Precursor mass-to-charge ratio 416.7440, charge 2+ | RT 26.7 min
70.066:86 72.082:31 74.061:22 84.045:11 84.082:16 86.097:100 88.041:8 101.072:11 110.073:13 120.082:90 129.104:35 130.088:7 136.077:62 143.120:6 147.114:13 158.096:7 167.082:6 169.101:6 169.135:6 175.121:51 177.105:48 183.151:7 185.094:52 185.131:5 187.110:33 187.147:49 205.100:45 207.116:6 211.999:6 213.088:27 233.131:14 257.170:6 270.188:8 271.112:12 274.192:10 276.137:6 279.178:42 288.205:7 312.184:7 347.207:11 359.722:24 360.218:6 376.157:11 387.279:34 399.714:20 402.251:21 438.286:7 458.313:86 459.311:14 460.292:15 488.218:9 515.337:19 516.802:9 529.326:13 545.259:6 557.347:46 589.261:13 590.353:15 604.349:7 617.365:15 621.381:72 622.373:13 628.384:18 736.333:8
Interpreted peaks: {"y(1) +R": 175.121, "y(3) +TA": 347.207, "y(4) +L": 460.292, "y(5) +P": 557.347, "y(5)(2+)": 279.178, "y(6) +A": 628.384, "b(2) +GF": 205.100, "b(3) +A": 276.137, "y(1)-NH3": 158.096, "a(2)": 177.105, "P immonium": 70.066, "T immonium": 74.061, "L/I immonium": 86.097, "F immonium": 120.082}
Likeliest peptide: GFAPLTAR
How sure: near certain
Calculated mass: 831.4603 Da | Mass error: +15.8 ppm | Matched intensity: 39% | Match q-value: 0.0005 | From protein: Tubulin beta-3 chain (TUBB3, Q13509) | Location: 269-276 | Protein's organism: Homo sapiens | Cleavage: one end was not made by the enzyme

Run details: The origin of the sample is Homo sapiens. Sample details: strain: HK-2; material: cells. Digestion of the proteins employed trypsin. For these measurements the instrument was Q Exactive and fragmentation was done by HCD.